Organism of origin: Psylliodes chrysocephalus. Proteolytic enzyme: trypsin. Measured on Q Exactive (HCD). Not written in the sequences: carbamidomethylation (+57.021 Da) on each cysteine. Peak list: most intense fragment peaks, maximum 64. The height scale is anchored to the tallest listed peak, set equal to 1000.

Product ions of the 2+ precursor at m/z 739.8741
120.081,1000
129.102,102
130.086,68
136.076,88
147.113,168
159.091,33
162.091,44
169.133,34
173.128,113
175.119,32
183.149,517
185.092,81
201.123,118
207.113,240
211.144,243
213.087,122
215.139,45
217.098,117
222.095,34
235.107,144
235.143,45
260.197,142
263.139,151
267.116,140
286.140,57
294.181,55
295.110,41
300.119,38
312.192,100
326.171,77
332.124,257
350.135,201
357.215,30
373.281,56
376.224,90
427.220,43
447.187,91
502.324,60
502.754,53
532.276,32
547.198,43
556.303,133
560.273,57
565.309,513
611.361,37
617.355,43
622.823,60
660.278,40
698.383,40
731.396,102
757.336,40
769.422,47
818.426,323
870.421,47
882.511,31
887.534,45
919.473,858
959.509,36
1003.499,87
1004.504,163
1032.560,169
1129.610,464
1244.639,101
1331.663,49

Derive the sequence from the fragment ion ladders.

Precursor: m/z 739.8741; charge: 2+; neutral mass: 1477.734 Da.

For the y series, read from the C-terminus and start from water plus a proton (19.018):
y1 147.113: +128.095 = K
y2 260.197: +113.084 = L/I
y3 373.281: +113.084 = L/I
y4 502.324: +129.043 = E
y5 617.355: +115.031 = D
y6 731.396: +114.041 = N
y7 818.426: +87.030 = S
y8 919.473: +101.047 = T
y9 1032.560: +113.087 = L/I
y10 1129.610: +97.050 = P
y11 1244.639: +115.029 = D
y12 1331.663: +87.024 = S
From: last y ion; to: whole peptide (MH+); difference: 147.08 = F

In the b series, reading runs from the N-terminus and begins at a proton (1.007):
b2 235.107: +234.100 = maybe A + Y, or F + S, or H + P; order not shown
b3 350.135: +115.028 = D
b4 447.187: +97.052 = P
b5 560.273: +113.086 = L/I

The peptide that matches is FSDPITSNDEILK, with a calculated mass of 1477.730 Da. The mass differences alone cannot distinguish L from I.

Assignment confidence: almost certain, 99%
Annotation: 120.081 is Imm-F; 129.102 is y1-18; 130.086 is y1-17; 147.113 is y1; 183.149 is internal PI-28; 185.092 is internal DP-28; 207.113 is a2; 211.144 is internal PI; 213.087 is internal DP; 215.139 is internal IT; 217.098 is b2-18; 235.107 is b2; 260.197 is y2; 294.181 is internal PIT-18; 300.119 is internal SDP; 312.192 is internal PIT; 326.171 is internal DPI; 332.124 is b3-18; 350.135 is b3; 373.281 is y3; 427.220 is internal DPIT; 447.187 is b4; 502.324 is y4; 532.276 is a5; 556.303 is y10-18^2; 560.273 is b5; 565.309 is y10^2; 617.355 is y5; 622.823 is y11^2; 731.396 is y6; 818.426 is y7; 919.473 is y8; 1032.560 is y9; 1129.610 is y10; 1244.639 is y11; 1331.663 is y12